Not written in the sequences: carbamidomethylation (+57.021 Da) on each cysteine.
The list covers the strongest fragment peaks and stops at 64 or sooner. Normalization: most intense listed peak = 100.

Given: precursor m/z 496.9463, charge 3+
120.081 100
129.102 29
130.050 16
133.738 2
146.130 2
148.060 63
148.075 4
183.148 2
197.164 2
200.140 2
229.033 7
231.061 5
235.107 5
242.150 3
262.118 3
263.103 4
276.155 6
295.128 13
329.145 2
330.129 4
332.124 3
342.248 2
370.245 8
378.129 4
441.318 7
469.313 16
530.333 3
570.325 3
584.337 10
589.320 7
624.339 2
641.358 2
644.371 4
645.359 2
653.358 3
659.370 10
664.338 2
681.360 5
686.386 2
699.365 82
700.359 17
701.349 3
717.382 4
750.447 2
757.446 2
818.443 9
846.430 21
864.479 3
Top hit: KISGTTALQEALKE
Reliability: probable
Formula: C64H113N17O23
Precursor error: -1.6 ppm
Matched intensity: 42%
Bond coverage: 6 of 13
Peaks accounted for: y1-H2O = 130.050, y1 = 148.060, int LQ = 242.150, y2 = 276.155, int QEA = 329.145, b6-H2O = 570.325, y5 = 589.320, y12++ = 624.339, b7-H2O = 641.358, b7 = 659.370, y6-H2O = 699.365, y6-NH3 = 700.359, y6 = 717.382

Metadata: The specimen is from Homo sapiens. Conditions of this sample: material: frontal cortex; clinical group: Alzheimer's disease. Protein digestion was performed with Lys-N. Tandem mass spectra were obtained on Orbitrap Eclipse by means of HCD fragmentation.